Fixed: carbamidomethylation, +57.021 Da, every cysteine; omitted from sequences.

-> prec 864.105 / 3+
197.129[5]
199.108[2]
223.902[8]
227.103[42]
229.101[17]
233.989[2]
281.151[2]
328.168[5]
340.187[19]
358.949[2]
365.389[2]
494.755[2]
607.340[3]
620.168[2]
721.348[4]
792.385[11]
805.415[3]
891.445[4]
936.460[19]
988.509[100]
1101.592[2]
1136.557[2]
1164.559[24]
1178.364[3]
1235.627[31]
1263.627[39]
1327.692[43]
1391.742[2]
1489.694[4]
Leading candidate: GDRVTIYMPMVPELPVAMLACAR - strong
Modifications: only the fixed ones; Calculated monoisotopic mass: 2589.2940 Da; Cleavages seen: 9 of 22; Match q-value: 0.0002; Source protein: Acetate--CoA ligase (acsA1, A0A060HI65); Observed mass: 2589.293 Da; Order not fixed by the main ion series: G1-Y7, P9-M10, P12-E13, M18-R23
Labelled peaks:
* 197.129 = int VP
* 199.108 = int PE-CO
* 227.103 = int PE
* 229.101 = int MP
* 328.168 = int PMV
* 340.187 = int PEL
* 494.755 = y9++
* 607.340 = int PELPVA
* 721.348 = y6+
* 792.385 = y7+
* 805.415 = b7+
* 891.445 = y8+
* 936.460 = b8+
* 988.509 = y9+
* 1101.592 = y10+
* 1136.557 = a10+
* 1164.559 = b10+
* 1235.627 = a11+
* 1263.627 = b11+
* 1327.692 = y12+
* 1489.694 = b13+

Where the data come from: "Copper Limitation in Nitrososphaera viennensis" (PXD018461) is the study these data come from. The biological material was derived from Nitrososphaera viennensis EN76. Experimental condition: strain: EN76; material: cells; treatment: copper limitation (TETA chelator); time: 13 days; extract: TRIzol protein extract. Digestion protease: trypsin. Data were collected on Q Exactive Plus. Note that fragments of known charge are reported as if singly charged.